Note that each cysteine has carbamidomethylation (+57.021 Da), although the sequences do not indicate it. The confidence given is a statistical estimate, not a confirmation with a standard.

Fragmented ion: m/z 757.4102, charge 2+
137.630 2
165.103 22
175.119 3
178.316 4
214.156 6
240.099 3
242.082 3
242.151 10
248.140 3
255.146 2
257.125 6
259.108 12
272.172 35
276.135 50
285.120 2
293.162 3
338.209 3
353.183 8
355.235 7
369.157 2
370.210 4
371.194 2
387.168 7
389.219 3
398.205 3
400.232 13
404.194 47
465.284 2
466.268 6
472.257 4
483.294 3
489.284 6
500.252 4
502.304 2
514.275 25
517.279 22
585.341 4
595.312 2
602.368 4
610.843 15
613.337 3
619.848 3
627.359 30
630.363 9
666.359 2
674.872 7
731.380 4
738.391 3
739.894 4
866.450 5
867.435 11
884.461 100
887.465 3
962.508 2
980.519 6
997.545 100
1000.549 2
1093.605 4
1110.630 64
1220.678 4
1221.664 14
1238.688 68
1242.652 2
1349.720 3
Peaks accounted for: y1 +R = 175.119, y2 +P = 272.172, y3 +Q = 400.232, y4 +N = 514.275, y5 +L = 627.359, y7 +QE = 884.461, y8 +L = 997.545, y9 +L = 1110.630, y10 +Q = 1238.688, y10^2+ = 619.848, b2 +FQ = 276.135, b3 +Q = 404.194, b4 +L = 517.279, b5 +L = 630.363, b7 +QE = 887.465, b8 +L = 1000.549, b10 +NQ = 1242.652, y2-NH3 = 255.146, y6-H2O = 738.391, y7-H2O = 866.450, y7-NH3 = 867.435, y8-NH3 = 980.519, y9-NH3 = 1093.605, y10-H2O = 1220.678, y10-NH3 = 1221.664, y10-H2O^2+ = 610.843, y11-NH3 = 1349.720, y11-H2O^2+ = 674.872, b2-NH3 = 259.108, b3-NH3 = 387.168, b4-NH3 = 500.252, b5-NH3 = 613.337, a2 = 248.140, a4 = 489.284, a5 = 602.368, QL-CO internal = 214.156, QL internal = 242.151, QQ internal = 257.125, LQE-H2O internal = 353.183, QLL internal = 355.235, QQL internal = 370.210, LQE internal = 371.194, QQLL internal = 483.294
What it could be:
1. FQQLLQELNQPR - secure
Mods: none | Elemental formula: C67H108N20O20 | Monoisotopic mass: 1512.8049 Da | Precursor mass error: +0.6 ppm | Intensity explained: 90% | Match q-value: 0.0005 | From protein: Plasma serine protease inhibitor (SERPINA5, P05154) | Protein positions: 111-122 | Measured neutral mass: 1512.806 Da | Termini: one end was not made by the enzyme | Order not shown by the fragments: F1-Q2, Q6-E7

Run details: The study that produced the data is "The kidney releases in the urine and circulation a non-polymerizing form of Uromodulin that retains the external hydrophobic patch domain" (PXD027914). The sample under study is from Homo sapiens. Conditions of this sample: method: Orbitrap Fusion Lumos, trypsin digest, EThcD. The digestion used trypsin. Precursors were fragmented using HCD.